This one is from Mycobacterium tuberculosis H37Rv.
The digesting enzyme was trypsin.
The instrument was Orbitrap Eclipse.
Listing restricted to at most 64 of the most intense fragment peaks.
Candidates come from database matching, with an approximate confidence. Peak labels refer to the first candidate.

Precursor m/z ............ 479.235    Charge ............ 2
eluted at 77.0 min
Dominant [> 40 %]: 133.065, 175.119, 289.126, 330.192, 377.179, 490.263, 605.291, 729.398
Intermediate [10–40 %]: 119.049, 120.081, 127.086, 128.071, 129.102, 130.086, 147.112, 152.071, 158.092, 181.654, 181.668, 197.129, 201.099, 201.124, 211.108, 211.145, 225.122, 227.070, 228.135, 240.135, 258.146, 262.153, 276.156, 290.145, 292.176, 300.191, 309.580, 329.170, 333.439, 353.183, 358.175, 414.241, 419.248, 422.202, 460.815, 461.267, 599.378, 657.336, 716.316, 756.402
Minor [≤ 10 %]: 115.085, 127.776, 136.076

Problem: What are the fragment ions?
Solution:
| m/z | ion |
|---|---|
| 175.119 | y1 |
| 290.145 | y2 |
| 377.179 | y3 |
| 490.263 | y4 |
| 605.291 | y5 |
| 225.122 | b2 |
| 353.183 | b3 |
| 158.092 | y1-NH3 |
| 716.316 | y6-NH3 |
| 358.175 | y6-H2O²⁺ |
| 197.129 | a2 |

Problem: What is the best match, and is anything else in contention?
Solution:
1. (-17.03)-QLQDLSDR, probability 99%

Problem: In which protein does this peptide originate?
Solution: Thioesterase TesA (tesA, P9WQD5), residues 142 to 149.